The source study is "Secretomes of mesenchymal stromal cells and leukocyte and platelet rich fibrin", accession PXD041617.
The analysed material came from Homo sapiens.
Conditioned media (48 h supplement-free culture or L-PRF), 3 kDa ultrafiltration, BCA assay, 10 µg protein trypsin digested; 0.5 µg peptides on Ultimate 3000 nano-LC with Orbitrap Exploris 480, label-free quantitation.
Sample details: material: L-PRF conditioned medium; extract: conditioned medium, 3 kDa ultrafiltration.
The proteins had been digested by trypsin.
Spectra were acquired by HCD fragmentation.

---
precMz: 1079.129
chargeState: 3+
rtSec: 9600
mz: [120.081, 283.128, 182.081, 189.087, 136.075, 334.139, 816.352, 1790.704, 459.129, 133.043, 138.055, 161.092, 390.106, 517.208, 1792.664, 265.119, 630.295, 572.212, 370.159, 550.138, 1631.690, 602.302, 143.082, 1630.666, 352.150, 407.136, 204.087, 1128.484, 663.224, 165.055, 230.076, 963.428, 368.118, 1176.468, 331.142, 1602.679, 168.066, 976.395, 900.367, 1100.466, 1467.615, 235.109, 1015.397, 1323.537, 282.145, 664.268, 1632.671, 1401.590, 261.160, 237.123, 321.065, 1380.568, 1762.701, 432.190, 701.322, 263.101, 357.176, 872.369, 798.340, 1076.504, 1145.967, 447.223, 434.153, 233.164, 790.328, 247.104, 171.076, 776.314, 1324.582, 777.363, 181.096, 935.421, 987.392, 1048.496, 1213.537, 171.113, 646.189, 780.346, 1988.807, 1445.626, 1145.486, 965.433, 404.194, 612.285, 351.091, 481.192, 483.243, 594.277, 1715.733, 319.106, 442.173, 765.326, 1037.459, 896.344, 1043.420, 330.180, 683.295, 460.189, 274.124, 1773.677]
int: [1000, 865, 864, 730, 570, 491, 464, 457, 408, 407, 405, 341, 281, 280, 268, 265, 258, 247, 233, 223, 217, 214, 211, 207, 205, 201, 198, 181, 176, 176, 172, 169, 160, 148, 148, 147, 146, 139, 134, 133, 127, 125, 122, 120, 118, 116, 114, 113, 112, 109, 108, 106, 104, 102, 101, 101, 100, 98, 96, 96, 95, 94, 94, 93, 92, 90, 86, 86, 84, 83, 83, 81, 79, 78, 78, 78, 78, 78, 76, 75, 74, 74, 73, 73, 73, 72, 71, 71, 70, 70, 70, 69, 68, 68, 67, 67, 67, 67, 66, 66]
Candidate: DNC[Carbamidomethyl]C[Carbamidomethyl]ILDERFGSYC[Carbamidomethyl]PTTC[Carbamidomethyl]GIADFLSTY
Reliability: 0.90
PTMs: carbamidomethylation on C3, carbamidomethylation on C4, carbamidomethylation on C14 and carbamidomethylation on C18
Molecular formula: C137H203N35O48S4
Calculated mass: 3234.3403 Da
Explained intensity: 49%
Bonds covered: 16 of 26
Measured neutral mass: 3234.365 Da
Ion assignments: 120.081 -> imm. F | 133.043 -> imm. C(cam) | 136.075 -> imm. Y | 182.081 -> y1 | 230.076 -> b2 | 265.119 -> y2-H2O | 283.128 -> y2 | 319.106 -> internal TC[Carbamidomethyl]G | 331.142 -> internal C[Carbamidomethyl]GI | 334.139 -> internal ADF | 352.150 -> y3-H2O | 357.176 -> internal GIAD | 370.159 -> y3 | 390.106 -> b3 | 432.190 -> internal TC[Carbamidomethyl]GI | 434.153 -> internal C[Carbamidomethyl]C[Carbamidomethyl]I | 447.223 -> internal IADF | 460.189 -> internal C[Carbamidomethyl]PTT | 483.243 -> y4 | 517.208 -> internal PTTC[Carbamidomethyl]G | 550.138 -> b4 | 630.295 -> internal PTTC[Carbamidomethyl]GI | 646.189 -> b5-NH3 | 663.224 -> b5 | 776.314 -> b6 | 1128.484 -> y10-H2O | 1176.468 -> b9 | 1323.537 -> b10 | 1380.568 -> b11 | 1467.615 -> b12 | 1630.666 -> b13 | 1762.701 -> a14 | 1773.677 -> b14-NH3 | 1790.704 -> b14 | 1988.807 -> b16